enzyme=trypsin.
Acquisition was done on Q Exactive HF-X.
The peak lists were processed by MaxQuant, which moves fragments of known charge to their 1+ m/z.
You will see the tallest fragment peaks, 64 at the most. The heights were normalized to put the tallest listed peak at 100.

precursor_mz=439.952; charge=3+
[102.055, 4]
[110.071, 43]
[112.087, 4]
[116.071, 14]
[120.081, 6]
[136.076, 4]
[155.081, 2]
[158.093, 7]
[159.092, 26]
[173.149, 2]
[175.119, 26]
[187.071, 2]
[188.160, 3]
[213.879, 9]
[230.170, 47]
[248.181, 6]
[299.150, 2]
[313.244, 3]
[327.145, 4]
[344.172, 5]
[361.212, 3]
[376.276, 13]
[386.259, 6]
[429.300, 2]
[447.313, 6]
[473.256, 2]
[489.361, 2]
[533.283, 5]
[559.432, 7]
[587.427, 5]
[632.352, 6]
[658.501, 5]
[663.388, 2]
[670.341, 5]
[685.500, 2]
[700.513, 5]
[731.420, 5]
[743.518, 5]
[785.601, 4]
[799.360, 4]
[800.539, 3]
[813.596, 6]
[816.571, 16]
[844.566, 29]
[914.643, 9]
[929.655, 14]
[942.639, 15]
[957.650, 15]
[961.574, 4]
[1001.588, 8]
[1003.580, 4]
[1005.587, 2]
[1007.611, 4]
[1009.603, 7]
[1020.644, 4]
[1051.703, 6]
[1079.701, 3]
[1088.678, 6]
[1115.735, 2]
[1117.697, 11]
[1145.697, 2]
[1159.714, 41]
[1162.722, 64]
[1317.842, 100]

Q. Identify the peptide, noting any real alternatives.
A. {"(tmt)-K(tmt)VGTLWR": 0.99}

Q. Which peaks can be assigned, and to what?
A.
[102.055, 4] none
[110.071, 43] none
[112.087, 4] immonium R-NH3
[116.071, 14] none
[120.081, 6] none
[136.076, 4] none
[155.081, 2] none
[158.093, 7] y1-NH3
[159.092, 26] immonium W
[173.149, 2] none
[175.119, 26] y1
[187.071, 2] none
[188.160, 3] none
[213.879, 9] none
[230.170, 47] tag ion
[248.181, 6] none
[299.150, 2] none
[313.244, 3] none
[327.145, 4] none
[344.172, 5] y2-NH3
[361.212, 3] none
[376.276, 13] none
[386.259, 6] none
[429.300, 2] none
[447.313, 6] none
[473.256, 2] none
[489.361, 2] none
[533.283, 5] none
[559.432, 7] a1
[587.427, 5] b1
[632.352, 6] y5
[658.501, 5] a2
[663.388, 2] none
[670.341, 5] none
[685.500, 2] none
[700.513, 5] none
[731.420, 5] y6
[743.518, 5] b3
[785.601, 4] none
[799.360, 4] none
[800.539, 3] none
[813.596, 6] none
[816.571, 16] a4
[844.566, 29] b4
[914.643, 9] none
[929.655, 14] a5
[942.639, 15] none
[957.650, 15] b5
[961.574, 4] none
[1001.588, 8] none
[1003.580, 4] none
[1005.587, 2] none
[1007.611, 4] none
[1009.603, 7] none
[1020.644, 4] none
[1051.703, 6] none
[1079.701, 3] none
[1088.678, 6] none
[1115.735, 2] none
[1117.697, 11] none
[1145.697, 2] none
[1159.714, 41] none
[1162.722, 64] none
[1317.842, 100] precursor

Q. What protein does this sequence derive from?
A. Eukaryotic translation initiation factor 4 gamma 1 (EIF4G1, Q04637), residues 1391 to 1397.

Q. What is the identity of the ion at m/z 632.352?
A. You are looking at y5 at m/z 632.352, which corresponds to the last 5 residues (GTLWR), charge 1+.